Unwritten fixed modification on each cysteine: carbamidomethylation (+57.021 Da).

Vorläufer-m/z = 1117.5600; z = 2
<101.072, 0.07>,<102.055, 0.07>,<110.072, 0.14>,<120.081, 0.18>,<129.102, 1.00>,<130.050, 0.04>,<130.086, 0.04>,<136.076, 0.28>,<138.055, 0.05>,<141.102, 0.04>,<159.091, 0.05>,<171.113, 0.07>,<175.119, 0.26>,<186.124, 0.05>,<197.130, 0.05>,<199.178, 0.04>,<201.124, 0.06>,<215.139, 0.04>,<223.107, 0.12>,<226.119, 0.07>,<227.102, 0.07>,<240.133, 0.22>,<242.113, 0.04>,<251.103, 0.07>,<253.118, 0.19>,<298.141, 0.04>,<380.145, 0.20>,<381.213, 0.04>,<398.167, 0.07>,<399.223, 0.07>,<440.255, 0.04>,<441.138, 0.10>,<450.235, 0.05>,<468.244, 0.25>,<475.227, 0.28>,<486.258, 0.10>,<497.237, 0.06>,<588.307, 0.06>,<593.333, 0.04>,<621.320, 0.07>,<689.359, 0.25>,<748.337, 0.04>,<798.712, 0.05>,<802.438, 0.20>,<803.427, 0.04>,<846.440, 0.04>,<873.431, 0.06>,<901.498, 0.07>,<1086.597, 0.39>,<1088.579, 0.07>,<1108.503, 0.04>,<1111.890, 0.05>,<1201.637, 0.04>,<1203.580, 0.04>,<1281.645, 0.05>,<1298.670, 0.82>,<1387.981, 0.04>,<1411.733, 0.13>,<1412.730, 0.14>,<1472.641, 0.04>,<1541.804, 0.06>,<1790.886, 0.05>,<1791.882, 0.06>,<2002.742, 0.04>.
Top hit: SVEKSYELPDGQVITIGNER (good, 90%)
Calculated mass: 2233.1226 Da
Backbone bonds with an ion: 11 of 19
From protein: Putative beta-actin-like protein 3 (POTEKP, Q9BYX7)
Organism: Homo sapiens
Labelled peaks: 1298.67 [y12], 1086.60 [y10], 136.08 [imm. Y], 475.23 [y4], 175.12 [y1], 689.36 [y6], 802.44 [y7], 380.15 [int(SYE)], 1412.73 [y13 M+1], 1411.73 [y13], 901.50 [y8], 102.06 [imm. E], 101.07 [imm. Q], 398.17 [int(PDGQ)], 1791.88 [y16 M+1], 497.24 [int(PDGQV)], 588.31 [y5], 1281.65 [y12-NH3], 1790.89 [y16], 298.14 [b3-H2O], 1201.64 [y11]

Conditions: Species: Homo sapiens. Recorded for this sample: material: peripheral blood mononuclear cells; treatment: untreated control; extract: cytoplasmic proteins; method: LC-MS/MS, Q Exactive. Fragmentation technique: HCD.